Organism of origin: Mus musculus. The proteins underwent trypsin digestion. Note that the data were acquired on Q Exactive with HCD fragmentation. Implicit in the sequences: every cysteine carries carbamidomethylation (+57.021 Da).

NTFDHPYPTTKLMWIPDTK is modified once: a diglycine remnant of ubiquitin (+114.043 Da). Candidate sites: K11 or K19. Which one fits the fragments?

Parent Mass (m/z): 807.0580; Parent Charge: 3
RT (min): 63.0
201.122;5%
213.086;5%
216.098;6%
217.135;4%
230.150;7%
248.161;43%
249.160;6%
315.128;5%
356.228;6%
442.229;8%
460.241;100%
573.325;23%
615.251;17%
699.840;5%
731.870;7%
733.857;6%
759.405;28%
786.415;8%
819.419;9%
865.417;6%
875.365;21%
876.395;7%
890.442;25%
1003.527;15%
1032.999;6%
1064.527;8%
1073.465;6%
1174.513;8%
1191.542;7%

y2 at 248.161, y4 at 460.241 and y6 at 759.405 will fit K11 but will not fit K19. K11 is the site: NTFDHPYPTTK[GG]LMWIPDTK.

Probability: 90%
What each peak is: {"213.09": "int PD", "216.10": "b2", "230.15": "y2-H2O", "248.16": "y2", "356.23": "int K[GG]L", "442.23": "y4-H2O", "460.24": "y4", "573.33": "y5", "615.25": "b5", "759.41": "y6", "786.42": "int PTTK[GG]LM", "875.37": "b7", "890.44": "y7", "1003.53": "y8", "1073.47": "b9", "1174.51": "b10"}